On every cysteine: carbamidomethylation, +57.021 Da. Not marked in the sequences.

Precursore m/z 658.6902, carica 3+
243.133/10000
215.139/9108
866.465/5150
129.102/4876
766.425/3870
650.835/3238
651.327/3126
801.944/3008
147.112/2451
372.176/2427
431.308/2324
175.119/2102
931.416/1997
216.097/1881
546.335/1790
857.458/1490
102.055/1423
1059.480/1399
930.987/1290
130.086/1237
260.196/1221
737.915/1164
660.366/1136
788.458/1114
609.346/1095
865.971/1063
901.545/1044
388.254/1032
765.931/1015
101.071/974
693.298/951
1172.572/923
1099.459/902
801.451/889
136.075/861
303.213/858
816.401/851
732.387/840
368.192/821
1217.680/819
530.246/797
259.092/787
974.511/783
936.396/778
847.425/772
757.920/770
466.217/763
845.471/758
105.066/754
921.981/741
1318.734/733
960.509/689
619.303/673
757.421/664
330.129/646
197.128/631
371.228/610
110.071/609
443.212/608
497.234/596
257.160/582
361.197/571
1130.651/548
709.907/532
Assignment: LEEAGGVTSTQIELN(deam)KKR [confident, 99%]
PTMs: deamidation on N15; Theoretical neutral mass: 1973.0429 Da; Error: +3.0 ppm; Explained intensity: 56%; Bonds covered: 14 of 17; Protein's organism: Homo sapiens; Residues whose order the peaks leave open: G6-V7, T10-Q11, E13-L14
Fragment annotation: {"175.119": "y1", "303.213": "y2", "431.308": "y3", "546.335": "y4", "788.458": "y6", "901.545": "y7", "1130.651": "y9", "1217.680": "y10", "609.346": "y10++", "1318.734": "y11", "737.915": "y13++", "766.425": "y14++", "801.944": "y15++", "866.465": "y16++", "930.987": "y17++", "243.133": "b2", "372.176": "b3", "443.212": "b4", "757.421": "y14-H2O++", "857.458": "y16-H2O++", "921.981": "y17-H2O++", "215.139": "a2", "259.092": "internal-EE", "330.129": "internal-EEA", "101.071": "imm(Q)", "102.055": "imm(E)", "757.920": "y14-H2O++ isotope"}

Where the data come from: Organism(s): Homo sapiens. The enzyme used for digestion was trypsin. The data were collected using HCD fragmentation.